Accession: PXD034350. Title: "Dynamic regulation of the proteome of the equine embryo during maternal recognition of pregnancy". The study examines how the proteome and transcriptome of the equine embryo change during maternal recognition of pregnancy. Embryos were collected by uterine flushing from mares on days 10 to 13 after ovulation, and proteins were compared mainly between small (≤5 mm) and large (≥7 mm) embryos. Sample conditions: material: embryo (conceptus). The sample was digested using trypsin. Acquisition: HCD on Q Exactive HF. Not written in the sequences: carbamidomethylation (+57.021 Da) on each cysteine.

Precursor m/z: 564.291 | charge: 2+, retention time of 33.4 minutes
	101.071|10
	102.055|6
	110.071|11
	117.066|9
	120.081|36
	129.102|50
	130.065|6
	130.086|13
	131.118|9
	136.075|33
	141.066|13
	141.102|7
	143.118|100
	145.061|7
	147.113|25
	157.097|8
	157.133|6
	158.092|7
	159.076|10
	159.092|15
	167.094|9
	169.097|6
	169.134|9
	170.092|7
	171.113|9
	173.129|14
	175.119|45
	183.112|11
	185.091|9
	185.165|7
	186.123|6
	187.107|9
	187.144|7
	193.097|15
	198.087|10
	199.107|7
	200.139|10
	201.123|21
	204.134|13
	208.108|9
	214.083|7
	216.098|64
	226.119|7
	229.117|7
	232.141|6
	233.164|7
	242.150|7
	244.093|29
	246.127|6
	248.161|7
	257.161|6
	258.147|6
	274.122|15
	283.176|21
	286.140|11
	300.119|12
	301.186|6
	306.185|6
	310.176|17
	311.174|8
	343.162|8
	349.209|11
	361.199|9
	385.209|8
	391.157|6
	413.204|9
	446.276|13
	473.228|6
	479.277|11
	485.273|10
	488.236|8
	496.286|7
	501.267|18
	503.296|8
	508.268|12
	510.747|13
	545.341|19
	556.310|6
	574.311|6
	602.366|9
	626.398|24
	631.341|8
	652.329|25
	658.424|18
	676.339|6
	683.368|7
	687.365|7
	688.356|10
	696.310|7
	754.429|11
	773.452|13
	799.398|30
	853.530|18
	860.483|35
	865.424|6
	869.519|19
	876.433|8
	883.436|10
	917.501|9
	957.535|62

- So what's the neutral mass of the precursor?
  A neutral mass of 1126.567 Da follows from (m/z − 1.00728) × 2.

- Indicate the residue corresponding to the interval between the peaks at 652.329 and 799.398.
  With a residue mass of 147.068, phenylalanine (F) matches the gap of 147.069.

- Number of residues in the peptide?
  It has 11 residues.

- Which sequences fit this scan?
  GGTLFGGEVYK [near certain, 99%]

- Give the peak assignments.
  y1 = 147.113 | y2 = 310.176 | y6 = 652.329 | y7 = 799.398 | b3 = 216.098 | y1-H2O = 129.102 | y1-NH3 = 130.086 | b3-H2O = 198.087 | b4-H2O = 311.174 | immonium E = 102.055 | immonium F = 120.081 | immonium Y = 136.075

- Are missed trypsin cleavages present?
  It has none.

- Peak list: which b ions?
  b3.

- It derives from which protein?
  Thymopoietin (TMPO, A0A5F5PV98), residues 659 to 669.

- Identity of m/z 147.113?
  The ion y1 gives the peak at m/z 147.113; it corresponds to the last residue (K), charge 1+.